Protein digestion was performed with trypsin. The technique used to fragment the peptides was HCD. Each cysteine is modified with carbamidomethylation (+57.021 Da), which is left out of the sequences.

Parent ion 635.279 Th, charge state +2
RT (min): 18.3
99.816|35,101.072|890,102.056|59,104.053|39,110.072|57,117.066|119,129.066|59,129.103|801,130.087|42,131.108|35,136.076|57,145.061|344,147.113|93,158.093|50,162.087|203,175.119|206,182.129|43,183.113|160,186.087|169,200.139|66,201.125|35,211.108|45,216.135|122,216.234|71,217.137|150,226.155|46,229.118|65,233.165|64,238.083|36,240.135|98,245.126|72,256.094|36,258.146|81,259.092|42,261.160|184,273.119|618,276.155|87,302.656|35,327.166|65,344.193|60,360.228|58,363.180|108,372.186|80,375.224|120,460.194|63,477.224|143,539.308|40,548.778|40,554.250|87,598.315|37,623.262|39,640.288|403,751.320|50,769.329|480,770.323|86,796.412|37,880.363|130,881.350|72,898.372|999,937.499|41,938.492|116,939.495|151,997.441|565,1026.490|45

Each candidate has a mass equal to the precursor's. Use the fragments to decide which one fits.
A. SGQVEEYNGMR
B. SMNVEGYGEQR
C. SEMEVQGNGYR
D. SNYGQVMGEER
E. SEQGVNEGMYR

Chosen: A (SGQVEEYNGMR). Matched ions (b and y): 10 for A, 1 for B, 1 for C, 1 for D and 2 for E.

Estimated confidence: confident, 99%
Labelled peaks: {"imm(Q)": 101.072, "imm(E)": 102.056, "imm(M)": 104.053, "a2+": 117.066, "imm(Y)": 136.076, "b2+": 145.061, "y1-NH3+": 158.093, "y1+": 175.119, "internal-GQ": 186.087, "internal-VE-CO": 201.125, "internal-VE-H2O": 211.108, "internal-VE": 229.118, "a3+": 245.126, "b3-NH3+": 256.094, "internal-EE": 259.092, "b3+": 273.119, "a4+": 344.193, "y3+": 363.180, "b4+": 372.186, "y4-NH3+": 460.194, "y4+": 477.224, "y9-H2O++": 554.250, "y5-NH3+": 623.262, "y5+": 640.288, "y6-H2O+": 751.320, "y6+": 769.329, "y7-H2O+": 880.363, "y7-NH3+": 881.350, "y7+": 898.372, "y8+": 997.441}